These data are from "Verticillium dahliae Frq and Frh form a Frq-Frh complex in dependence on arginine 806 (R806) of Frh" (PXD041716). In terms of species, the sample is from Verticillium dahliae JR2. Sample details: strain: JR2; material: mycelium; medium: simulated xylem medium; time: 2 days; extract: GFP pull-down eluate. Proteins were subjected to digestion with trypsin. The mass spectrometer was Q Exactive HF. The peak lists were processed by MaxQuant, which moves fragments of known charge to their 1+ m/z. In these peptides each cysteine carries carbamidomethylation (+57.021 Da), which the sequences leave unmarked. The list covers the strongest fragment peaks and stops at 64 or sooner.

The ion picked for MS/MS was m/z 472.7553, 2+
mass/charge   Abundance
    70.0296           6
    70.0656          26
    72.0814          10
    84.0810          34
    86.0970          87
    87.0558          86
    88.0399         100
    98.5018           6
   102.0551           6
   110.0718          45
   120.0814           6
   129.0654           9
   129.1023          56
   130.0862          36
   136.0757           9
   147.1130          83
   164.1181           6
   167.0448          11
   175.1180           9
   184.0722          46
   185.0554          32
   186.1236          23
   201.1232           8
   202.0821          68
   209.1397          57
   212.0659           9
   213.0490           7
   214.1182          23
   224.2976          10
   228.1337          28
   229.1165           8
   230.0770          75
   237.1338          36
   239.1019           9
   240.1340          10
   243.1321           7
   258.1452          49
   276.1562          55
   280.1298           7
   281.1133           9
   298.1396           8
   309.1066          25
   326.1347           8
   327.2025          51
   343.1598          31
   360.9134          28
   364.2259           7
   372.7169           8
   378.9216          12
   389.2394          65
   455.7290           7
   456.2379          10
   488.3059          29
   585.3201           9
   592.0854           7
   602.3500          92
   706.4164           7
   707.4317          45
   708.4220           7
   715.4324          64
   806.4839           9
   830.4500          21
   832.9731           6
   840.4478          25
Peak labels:
y1 147.1130
y2 276.1562
y3 389.2394
y4 488.3059
y5 602.3500
y6 715.4324
y7 830.4500
b2 230.0770
b3 343.1598
y1-H2O 129.1023
y1-NH3 130.0862
y2-H2O 258.1452
y5-NH3 585.3201
b2-H2O 212.0659
b2-NH3 213.0490
b3-NH3 326.1347
a1 87.0558
a2 202.0821
int. NV-CO 186.1236
int. DL-CO 201.1232
int. NV 214.1182
int. LN 228.1337
int. DL 229.1165
int. LE 243.1321
int. LNV 327.2025
V immonium 72.0814
K-NH3 immonium 84.0810
L/I immonium 86.0970
D immonium 88.0399
E immonium 102.0551
Candidate sequences:
  NDLNVLEK 99%
Calculated mass: 943.4975 Da
Matched intensity: 69%
Bonds covered: 7 of 7
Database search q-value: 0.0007
Neutral mass: 943.496 Da